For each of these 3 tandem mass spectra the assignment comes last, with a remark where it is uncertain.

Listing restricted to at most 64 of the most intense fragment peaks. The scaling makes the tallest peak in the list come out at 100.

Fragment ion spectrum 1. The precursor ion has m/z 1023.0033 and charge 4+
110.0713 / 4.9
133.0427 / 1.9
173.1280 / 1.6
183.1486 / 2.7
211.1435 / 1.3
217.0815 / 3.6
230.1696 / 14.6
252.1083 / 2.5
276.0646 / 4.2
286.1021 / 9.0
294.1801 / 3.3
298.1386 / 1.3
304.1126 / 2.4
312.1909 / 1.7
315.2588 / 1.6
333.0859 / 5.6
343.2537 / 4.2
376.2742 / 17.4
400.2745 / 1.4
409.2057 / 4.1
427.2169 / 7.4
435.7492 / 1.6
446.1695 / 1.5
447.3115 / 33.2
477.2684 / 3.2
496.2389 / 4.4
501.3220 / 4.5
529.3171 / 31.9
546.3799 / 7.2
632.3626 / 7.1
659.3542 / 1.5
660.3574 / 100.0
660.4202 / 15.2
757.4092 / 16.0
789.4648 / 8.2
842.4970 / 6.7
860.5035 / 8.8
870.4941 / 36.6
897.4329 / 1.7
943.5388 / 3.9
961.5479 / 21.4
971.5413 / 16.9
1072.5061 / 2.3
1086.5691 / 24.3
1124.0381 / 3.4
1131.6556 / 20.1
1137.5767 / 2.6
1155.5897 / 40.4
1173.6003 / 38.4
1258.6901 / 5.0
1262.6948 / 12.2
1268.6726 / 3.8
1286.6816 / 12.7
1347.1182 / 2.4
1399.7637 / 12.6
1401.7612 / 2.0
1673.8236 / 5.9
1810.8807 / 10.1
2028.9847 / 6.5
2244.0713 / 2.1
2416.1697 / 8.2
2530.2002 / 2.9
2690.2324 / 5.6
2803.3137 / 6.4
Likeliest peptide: (tmt)-IGEMPLTDSILC(cam)DGLTDAFHNC(cam)HMGITAENVAK(tmt)
Est. probability: 99%
Formula: C169[13C]8H284N44[15N]2O56S4
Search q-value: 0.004
Interpreted peaks: y1 376.27; y2 447.31; y3 546.38; y4 660.42; y5 789.46; y6 860.50; y7 961.55; y9 1131.66; y10 1262.69; y13 1673.82; y14 1810.88; y16 2028.98; y17++ 1072.51; y23 2803.31; b1 343.25; b2 400.27; b3 529.32; b4 660.36; b5 757.41; b6 870.49; b7 971.54; b8 1086.57; b9 1173.60; b10 1286.68; b11 1399.76; b20 2416.17; b21 2530.20; b22 2690.23; y6-H2O 842.50; y7-H2O 943.54; b9-H2O 1155.59; b10-H2O 1268.67; a1 315.26; a3 501.32; a4 632.36; a10 1258.69; PL-CO internal 183.15; PL internal 211.14; TD internal 217.08; HN internal 252.11; C(cam)D internal 276.06; TDS-H2O internal 286.10; PLT-H2O internal 294.18; TDS internal 304.11; PLT internal 312.19; C(cam)DG internal 333.09; PLTD internal 427.22; LC(cam)DG internal 446.17; Imm-H 110.07; Imm-C(cam) 133.04; tag ion 230.17

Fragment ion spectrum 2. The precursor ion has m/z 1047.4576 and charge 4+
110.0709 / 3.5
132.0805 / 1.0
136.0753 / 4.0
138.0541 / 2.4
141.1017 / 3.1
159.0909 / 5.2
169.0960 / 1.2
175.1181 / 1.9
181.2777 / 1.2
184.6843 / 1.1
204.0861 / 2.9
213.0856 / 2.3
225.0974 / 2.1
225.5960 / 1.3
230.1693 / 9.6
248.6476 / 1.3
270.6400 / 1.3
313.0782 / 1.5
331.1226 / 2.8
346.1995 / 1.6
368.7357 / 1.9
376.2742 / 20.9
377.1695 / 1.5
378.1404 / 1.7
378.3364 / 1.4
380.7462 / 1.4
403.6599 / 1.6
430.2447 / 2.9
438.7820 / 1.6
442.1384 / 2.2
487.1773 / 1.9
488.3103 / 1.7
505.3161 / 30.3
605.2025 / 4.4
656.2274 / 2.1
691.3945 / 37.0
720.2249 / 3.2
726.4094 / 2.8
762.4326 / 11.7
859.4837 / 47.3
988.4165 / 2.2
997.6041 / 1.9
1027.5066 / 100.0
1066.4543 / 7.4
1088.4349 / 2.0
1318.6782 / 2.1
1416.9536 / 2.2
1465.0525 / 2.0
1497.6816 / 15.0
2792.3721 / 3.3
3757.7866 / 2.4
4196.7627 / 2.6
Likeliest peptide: (ac)-M(ox)DHYDSQQTNDYM(ox)QPEEDWDRDLLLDPAWEK(tmt)
Est. probability: 85%
Formula: C178[13C]4H261N44[15N]O65S2
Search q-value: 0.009
Interpreted peaks: y1 376.27; y2 505.32; y3 691.39; y3++ 346.20; y4 762.43; y5 859.48; y5++ 430.24; b3 442.14; b4 605.20; b5 720.22; b3-CH4SO 378.14; b5-CH4SO 656.23; PA-CO internal 141.10; PA internal 169.10; DP internal 213.09; DSQ internal 331.12; Imm-H 110.07; Imm-Y 136.08; Imm-W 159.09; tag ion 230.17

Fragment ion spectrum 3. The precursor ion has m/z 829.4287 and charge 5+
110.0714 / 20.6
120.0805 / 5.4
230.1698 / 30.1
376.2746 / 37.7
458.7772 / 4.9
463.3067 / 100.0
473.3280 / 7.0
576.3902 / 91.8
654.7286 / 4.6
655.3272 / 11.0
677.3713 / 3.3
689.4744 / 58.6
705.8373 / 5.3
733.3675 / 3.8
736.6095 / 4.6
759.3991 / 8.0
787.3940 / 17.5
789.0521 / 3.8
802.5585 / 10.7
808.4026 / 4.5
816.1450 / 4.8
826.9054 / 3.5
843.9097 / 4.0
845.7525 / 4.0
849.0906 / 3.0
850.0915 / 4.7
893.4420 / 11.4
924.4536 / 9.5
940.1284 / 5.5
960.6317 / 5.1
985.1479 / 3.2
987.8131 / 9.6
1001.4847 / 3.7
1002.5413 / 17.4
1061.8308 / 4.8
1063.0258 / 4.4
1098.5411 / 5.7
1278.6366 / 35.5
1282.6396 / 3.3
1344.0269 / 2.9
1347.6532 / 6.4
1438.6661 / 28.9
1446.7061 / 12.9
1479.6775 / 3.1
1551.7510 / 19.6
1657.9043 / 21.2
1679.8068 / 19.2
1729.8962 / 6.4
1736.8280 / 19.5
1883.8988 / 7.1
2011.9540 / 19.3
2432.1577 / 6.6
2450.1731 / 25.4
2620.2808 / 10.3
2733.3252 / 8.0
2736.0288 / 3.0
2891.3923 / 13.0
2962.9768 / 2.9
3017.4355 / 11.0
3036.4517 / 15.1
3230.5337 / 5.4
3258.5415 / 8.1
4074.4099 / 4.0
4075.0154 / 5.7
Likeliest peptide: (tmt)-K(tmt)EAESC(cam)DC(cam)LQGFQLTHSLGGGTGSGM(ox)GTLLISK(tmt)
Est. probability: 50%
Other possibilities: (tmt)-K(tmt)EAESC(cam)DC(cam)LQGFQLTHSLGGGTGSGM(ox)GTLLLSK(tmt) (confidence 50%)
These differ only by I and L, which have the same mass.
Interpreted peaks (top candidate): y1 376.27; y2 463.31; y3 576.39; y4 689.47; y5 802.56; y7 960.63; b4++ 458.78; b7 1278.64; b8 1438.67; b9 1551.75; b10 1679.81; b11 1736.83; b12 1883.90; b13 2011.95; b14++ 1063.03; b17 2450.17; b19 2620.28; b23++ 1446.71; b25 3036.45; b26+++ 1061.83; b17-H2O 2432.16; Imm-H 110.07; Imm-F 120.08; tag ion 230.17

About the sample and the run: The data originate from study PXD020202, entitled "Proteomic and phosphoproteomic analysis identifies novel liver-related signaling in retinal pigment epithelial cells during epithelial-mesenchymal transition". Sampled organism(s): Homo sapiens. Urea lysis, reduction/alkylation, trypsin digestion, TMT 10-plex labelling, high-pH reversed-phase fractionation (24 global, 12 Fe3+-IMAC phospho fractions), nano C18 LC on Q Exactive, data-dependent HCD top 12. Proteins were subjected to digestion with trypsin. The instrument used was Q Exactive. The peak lists were processed by MaxQuant, which moves fragments of known charge to their 1+ m/z.